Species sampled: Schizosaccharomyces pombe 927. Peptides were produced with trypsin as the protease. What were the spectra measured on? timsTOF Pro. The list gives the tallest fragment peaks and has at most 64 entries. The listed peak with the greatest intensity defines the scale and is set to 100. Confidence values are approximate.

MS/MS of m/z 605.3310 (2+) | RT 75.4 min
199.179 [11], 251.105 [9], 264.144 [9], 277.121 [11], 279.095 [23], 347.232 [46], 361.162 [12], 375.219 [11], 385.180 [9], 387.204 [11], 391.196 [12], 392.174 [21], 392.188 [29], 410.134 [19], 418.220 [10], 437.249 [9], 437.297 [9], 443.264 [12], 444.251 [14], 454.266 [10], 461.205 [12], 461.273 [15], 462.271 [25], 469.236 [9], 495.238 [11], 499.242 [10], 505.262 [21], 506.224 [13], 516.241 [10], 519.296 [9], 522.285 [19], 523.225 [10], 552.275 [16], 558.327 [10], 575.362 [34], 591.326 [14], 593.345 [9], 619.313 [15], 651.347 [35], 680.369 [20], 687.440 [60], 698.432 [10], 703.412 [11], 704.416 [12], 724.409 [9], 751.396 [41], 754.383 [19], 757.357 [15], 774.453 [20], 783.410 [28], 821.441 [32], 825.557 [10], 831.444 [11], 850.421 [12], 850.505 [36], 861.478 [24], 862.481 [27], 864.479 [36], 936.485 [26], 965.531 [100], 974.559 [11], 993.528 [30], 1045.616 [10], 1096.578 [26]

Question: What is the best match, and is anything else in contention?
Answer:
1. IMDYLINVTK (firm)

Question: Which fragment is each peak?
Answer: 347.232: y3, 443.264: y4-H2O, 444.251: y4-NH3, 461.273: y4, 523.225: b4, 687.440: y6, 850.505: y7, 965.531: y8, 1096.578: y9
Further peaks fit a co-eluting peptide: AFEIASAFVEK, charge 2, m/z 606.32; its peaks: 619.313: b6, 751.396: y7, 864.479: y8, 936.485: b9, 993.528: y9